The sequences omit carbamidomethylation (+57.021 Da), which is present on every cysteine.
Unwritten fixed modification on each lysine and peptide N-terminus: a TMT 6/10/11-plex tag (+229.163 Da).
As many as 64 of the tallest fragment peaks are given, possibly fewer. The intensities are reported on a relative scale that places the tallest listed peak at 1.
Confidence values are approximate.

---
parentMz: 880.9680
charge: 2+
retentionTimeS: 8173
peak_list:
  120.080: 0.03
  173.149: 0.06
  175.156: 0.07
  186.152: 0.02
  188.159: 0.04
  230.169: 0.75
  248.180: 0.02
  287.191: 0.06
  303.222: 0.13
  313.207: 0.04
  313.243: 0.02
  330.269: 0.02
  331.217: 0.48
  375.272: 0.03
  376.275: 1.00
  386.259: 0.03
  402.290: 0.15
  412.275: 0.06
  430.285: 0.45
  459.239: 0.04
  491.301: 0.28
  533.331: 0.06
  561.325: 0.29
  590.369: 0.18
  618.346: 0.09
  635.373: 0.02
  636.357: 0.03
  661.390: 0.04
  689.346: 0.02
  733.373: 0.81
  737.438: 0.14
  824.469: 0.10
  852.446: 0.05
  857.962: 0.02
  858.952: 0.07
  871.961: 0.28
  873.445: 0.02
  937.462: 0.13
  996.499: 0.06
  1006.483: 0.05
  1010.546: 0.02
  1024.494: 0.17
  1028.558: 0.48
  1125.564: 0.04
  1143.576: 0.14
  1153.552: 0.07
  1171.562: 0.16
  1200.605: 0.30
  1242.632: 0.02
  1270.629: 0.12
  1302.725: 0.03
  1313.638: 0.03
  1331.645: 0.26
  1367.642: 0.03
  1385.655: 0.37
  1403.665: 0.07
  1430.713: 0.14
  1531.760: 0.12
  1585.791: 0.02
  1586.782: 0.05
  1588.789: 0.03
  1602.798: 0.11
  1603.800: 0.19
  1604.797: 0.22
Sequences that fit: {"TVMGDFGSFVDK": "99%"}
PTMs: only the fixed ones
Chemical formula: C74[13C]8H127N15[15N]2O23S
Intensity explained: 83%
Backbone bonds with an ion: 10 of 11
Species: Felis catus
What each peak is: y1 = 376.275; b5 = 733.373; tag ion = 230.169; b1 = 331.217; y7 = 1028.558; b2 = 430.285; b11 = 1385.655; y9 = 1200.605; b3 = 561.325; parent-H2O 2+ = 871.961; y2 = 491.301; y10 = 1331.645; y3 = 590.369; b8 = 1024.494; b9 = 1171.562; a2 = 402.290; y11 = 1430.713; y4 = 737.438; y8 = 1143.576; a1 = 303.222; b7 = 937.462; b10 = 1270.629; y5 = 824.469; b4 = 618.346; b9-H2O = 1153.552; a3 = 533.331; a8 = 996.499; b2-H2O = 412.275; b8-H2O = 1006.483; y8-H2O = 1125.564; Imm-F = 120.080; b11-H2O = 1367.642; y10-H2O = 1313.638; a10 = 1242.632; y7-H2O = 1010.546

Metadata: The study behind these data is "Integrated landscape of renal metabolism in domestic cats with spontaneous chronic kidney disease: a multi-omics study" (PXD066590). Sample origin: Felis catus. Experimental condition: material: kidney cortex. The digesting enzyme was trypsin. Instrument = Orbitrap Fusion Lumos.